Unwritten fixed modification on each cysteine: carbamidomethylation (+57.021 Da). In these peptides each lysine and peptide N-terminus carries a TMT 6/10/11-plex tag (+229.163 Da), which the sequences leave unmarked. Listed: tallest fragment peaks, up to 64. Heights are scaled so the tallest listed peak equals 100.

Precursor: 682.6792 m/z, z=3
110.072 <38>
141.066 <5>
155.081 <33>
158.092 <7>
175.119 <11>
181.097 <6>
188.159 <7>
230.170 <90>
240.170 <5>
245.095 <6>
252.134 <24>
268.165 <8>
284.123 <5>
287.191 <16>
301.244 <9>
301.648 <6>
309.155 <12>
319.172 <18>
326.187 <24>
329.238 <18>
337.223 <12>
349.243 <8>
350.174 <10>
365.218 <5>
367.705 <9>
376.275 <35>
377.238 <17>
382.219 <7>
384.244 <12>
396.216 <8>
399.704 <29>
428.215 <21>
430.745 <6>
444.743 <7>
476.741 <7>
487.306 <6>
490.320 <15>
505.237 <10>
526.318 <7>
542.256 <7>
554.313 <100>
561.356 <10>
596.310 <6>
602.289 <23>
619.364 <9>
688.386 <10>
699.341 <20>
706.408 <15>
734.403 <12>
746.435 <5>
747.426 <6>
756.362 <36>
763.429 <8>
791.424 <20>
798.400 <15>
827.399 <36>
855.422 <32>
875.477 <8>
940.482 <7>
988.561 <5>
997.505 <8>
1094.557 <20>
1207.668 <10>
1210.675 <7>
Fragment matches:
158.092 → y(1)-17
175.119 → y(1)
230.170 → tag ion
252.134 → int(GPP)
268.165 → int(PGL)
284.123 → int(PGE)
287.191 → b(1)
301.648 → y(6)^2+
309.155 → int(GPPG)
319.172 → y(3)
350.174 → y(7)^2+
365.218 → int(PPGL)
384.244 → b(2)
505.237 → y(5)
526.318 → a(4)
554.313 → b(4)
596.310 → y(13)^2+
602.289 → y(6)
699.341 → y(7)
734.403 → b(6)-64
756.362 → y(8)
791.424 → b(7)-64
798.400 → b(6)
827.399 → y(9)
855.422 → b(7)
940.482 → y(10)
997.505 → y(11)
1094.557 → y(12)
Best hit: GPP[Oxidation]GPM[Oxidation]GPPGLAGPPGESGR
Match confidence: 70%

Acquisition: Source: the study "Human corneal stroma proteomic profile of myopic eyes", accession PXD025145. Source organism: Homo sapiens. Sample conditions: run type: fraction series; material: corneal stroma tissue (surgical lenticule); clinical group: myopia; tmt channels: low myopia (3 pools) and high myopia (3 pools); fraction: fraction 8. Protease used: trypsin. Fragmentation was carried out by HCD, with Q Exactive as the instrument.